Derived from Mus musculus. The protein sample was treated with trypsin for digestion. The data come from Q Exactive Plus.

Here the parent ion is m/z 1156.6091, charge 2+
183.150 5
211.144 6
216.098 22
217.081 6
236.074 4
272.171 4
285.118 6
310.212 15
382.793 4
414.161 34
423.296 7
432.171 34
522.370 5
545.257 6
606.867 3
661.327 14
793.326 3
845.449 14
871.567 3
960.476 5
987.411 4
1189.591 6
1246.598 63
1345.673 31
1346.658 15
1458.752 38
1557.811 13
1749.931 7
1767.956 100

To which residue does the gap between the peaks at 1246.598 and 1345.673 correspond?
Here the gap is 99.075, a match for valine (V) with its residue mass of 99.068.

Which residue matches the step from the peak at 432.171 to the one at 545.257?
The residue mass of leucine or isoleucine (L/I) is 113.084, which matches the gap of 113.086.

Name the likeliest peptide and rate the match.
NTSEIPLVLVGTQDAISSTNPR
Match confidence: very high

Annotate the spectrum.
y17 at 1767.96, y12 at 1246.60, y14 at 1458.75, b4-H2O at 414.16, b4 at 432.17, y13 at 1345.67, b2 at 216.10, PLV internal at 310.21, y6 at 661.33, y8 at 845.45, y15 at 1557.81, IPLV internal at 423.30, y17-H2O at 1749.93, IP internal at 211.14, b5 at 545.26, SE internal at 217.08, y11 at 1189.59, b3-H2O at 285.12, y9 at 960.48, IP-CO internal at 183.15, y2 at 272.17

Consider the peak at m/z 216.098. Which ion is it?
The ion b2 accounts for m/z 216.098: the first 2 residues (NT), charge 1+.

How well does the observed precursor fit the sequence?
The error is +0.7 ppm, given a calculated m/z of 1156.6083.